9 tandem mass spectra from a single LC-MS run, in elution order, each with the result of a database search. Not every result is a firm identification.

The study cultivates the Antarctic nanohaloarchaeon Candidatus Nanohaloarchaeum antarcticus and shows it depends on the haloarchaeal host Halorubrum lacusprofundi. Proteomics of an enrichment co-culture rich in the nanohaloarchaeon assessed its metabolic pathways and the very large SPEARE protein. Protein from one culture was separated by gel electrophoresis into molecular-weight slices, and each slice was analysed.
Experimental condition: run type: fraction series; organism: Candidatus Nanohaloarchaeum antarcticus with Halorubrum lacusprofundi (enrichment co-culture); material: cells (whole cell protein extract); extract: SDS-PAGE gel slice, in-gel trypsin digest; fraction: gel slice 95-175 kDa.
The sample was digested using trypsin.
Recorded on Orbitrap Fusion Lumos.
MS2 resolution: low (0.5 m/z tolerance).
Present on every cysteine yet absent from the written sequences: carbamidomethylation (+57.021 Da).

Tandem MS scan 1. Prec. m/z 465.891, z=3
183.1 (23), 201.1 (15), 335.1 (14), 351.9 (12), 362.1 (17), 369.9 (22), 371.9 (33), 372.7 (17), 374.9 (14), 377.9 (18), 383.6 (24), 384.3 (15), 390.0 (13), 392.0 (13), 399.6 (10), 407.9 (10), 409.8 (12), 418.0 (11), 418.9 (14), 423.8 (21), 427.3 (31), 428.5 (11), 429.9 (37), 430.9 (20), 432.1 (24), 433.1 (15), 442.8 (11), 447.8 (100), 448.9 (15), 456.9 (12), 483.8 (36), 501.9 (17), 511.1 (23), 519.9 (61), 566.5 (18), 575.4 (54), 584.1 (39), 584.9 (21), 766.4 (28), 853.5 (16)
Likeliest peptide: unknown

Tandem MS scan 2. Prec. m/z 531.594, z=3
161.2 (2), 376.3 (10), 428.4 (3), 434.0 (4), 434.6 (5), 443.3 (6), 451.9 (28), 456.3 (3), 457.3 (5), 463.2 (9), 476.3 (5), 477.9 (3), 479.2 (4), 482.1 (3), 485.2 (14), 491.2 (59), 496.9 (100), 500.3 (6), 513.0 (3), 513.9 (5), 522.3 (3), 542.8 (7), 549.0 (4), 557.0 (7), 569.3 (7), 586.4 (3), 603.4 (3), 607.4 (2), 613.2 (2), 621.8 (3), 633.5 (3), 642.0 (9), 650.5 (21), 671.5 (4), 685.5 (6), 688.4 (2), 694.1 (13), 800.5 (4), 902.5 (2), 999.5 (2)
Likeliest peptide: unidentified

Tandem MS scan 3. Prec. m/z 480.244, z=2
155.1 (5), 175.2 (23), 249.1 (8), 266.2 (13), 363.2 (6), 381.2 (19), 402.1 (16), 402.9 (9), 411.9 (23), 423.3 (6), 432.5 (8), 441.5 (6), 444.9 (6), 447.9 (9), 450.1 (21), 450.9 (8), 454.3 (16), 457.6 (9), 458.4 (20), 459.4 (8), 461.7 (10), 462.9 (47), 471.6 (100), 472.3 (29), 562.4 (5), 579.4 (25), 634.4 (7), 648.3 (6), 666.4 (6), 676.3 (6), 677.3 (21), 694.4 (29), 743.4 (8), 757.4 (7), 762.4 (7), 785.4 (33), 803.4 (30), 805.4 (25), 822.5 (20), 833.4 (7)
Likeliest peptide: HQDFTRR, strong
Stretches of unproven order: T5-R6
Matched peaks: 175.2 -> y1 +R, 432.5 -> y3 +TR, 579.4 -> y4 +F, 694.4 -> y5 +D, 822.5 -> y6 +Q, 411.9 -> y6 2+, 266.2 -> b2 +HQ, 381.2 -> b3 +D, 785.4 -> b6 +FTR, 562.4 -> y4-NH3, 676.3 -> y5-H2O, 677.3 -> y5-NH3, 805.4 -> y6-NH3, 249.1 -> b2-NH3, 363.2 -> b3-H2O, 757.4 -> a6, 471.6 -> p-H2O 2+

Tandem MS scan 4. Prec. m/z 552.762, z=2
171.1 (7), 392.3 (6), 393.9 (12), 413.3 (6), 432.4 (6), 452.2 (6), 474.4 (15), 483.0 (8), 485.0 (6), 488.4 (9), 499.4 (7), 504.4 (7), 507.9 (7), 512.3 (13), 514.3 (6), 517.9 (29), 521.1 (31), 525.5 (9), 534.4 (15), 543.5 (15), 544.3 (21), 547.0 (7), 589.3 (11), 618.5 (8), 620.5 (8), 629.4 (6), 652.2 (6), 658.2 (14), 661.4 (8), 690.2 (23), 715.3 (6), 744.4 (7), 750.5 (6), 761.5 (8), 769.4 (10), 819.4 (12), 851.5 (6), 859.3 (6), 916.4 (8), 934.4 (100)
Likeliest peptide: AVDETDVAER, strong
Stretches of unproven order: A1-V2, E4-T5, V7-R10
Matched peaks: 474.4 -> y4, 589.3 -> y5 +D, 819.4 -> y7 +ET, 934.4 -> y8 +D, 171.1 -> b2 +AV, 916.4 -> y8-H2O

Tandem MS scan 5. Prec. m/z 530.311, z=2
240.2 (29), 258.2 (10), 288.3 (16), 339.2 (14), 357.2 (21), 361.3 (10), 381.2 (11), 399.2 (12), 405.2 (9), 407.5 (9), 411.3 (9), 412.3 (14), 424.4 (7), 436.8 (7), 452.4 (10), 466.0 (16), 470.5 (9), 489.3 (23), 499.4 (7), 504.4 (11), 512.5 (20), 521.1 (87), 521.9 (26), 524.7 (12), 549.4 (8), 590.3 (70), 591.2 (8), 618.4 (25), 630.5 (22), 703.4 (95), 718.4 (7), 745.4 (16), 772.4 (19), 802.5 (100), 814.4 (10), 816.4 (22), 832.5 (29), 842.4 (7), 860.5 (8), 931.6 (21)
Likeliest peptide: EKVITSLNR, strong
Stretches of unproven order: S6-R9
Matched peaks: 489.3 -> y4, 590.3 -> y5 +T, 703.4 -> y6 +I, 802.5 -> y7 +V, 466.0 -> y8 2+ +K, 258.2 -> b2 +EK, 357.2 -> b3 +V, 240.2 -> b2-H2O, 339.2 -> b3-H2O, 452.4 -> b4-H2O, 521.1 -> p-H2O 2+, 591.2 -> y5 13C

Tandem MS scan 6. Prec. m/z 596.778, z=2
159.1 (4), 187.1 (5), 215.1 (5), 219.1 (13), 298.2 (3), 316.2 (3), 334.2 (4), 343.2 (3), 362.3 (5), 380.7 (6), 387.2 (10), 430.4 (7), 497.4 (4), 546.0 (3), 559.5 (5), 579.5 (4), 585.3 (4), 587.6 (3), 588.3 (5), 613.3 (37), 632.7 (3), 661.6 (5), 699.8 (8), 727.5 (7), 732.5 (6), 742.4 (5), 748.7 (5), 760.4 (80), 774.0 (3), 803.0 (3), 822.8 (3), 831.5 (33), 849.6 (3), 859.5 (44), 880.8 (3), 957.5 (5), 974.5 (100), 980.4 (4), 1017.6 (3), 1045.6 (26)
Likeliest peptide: RTEPEFVDAE, strong
Stretches of unproven order: R1-E3, P4-E5
Matched peaks: 219.1 -> y2 +AE, 334.2 -> y3 +D, 387.2 -> b3 +RTE, 613.3 -> b5 +PE, 760.4 -> b6 +F, 859.5 -> b7 +V, 974.5 -> b8 +D, 1045.6 -> b9 +A, 316.2 -> y3-H2O, 742.4 -> b6-H2O, 957.5 -> b8-NH3, 585.3 -> a5, 732.5 -> a6, 831.5 -> a7, 1017.6 -> a9

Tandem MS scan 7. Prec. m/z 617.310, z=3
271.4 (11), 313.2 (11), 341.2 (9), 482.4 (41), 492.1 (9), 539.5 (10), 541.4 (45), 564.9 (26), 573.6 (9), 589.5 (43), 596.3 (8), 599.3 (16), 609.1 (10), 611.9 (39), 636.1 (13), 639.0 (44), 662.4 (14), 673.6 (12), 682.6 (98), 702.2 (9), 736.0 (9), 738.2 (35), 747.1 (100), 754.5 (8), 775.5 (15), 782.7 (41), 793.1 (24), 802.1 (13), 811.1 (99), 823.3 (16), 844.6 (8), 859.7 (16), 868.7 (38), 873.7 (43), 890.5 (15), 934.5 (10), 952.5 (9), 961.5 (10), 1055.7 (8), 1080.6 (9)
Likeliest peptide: DNGAESVVDAHVDPIRR, very strong
Stretches of unproven order: D1-N2, V8-D9, A10-D13, P14-R17
Matched peaks: 541.4 -> y4, 271.4 -> y4 2+, 482.4 -> y8 2+, 589.5 -> y10 2+ +VD, 639.0 -> y11 2+ +V, 682.6 -> y12 2+ +S, 747.1 -> y13 2+ +E, 782.7 -> y14 2+ +A, 811.1 -> y15 2+ +G, 313.2 -> y2-H2O, 802.1 -> y15-H2O 2+, 341.2 -> b4-NH3

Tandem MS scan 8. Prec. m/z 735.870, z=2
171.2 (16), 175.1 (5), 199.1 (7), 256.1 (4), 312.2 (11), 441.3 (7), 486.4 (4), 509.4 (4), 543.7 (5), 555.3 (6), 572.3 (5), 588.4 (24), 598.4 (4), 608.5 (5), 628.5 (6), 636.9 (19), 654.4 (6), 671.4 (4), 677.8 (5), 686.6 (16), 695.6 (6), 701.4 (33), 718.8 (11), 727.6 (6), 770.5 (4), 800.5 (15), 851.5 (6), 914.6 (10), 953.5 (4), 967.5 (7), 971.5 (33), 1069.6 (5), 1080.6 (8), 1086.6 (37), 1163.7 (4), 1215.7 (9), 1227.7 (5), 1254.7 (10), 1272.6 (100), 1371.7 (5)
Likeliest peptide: no reliable match

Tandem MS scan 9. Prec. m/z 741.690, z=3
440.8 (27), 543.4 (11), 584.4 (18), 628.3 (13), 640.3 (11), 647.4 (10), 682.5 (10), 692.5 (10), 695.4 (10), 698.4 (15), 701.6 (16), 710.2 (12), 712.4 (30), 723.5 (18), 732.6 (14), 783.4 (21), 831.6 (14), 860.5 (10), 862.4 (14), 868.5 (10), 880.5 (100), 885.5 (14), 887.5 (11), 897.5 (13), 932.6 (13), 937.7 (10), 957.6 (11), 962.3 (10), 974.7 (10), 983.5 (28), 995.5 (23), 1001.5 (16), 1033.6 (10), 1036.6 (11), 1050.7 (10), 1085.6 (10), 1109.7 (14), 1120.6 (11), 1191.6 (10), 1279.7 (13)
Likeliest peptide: none found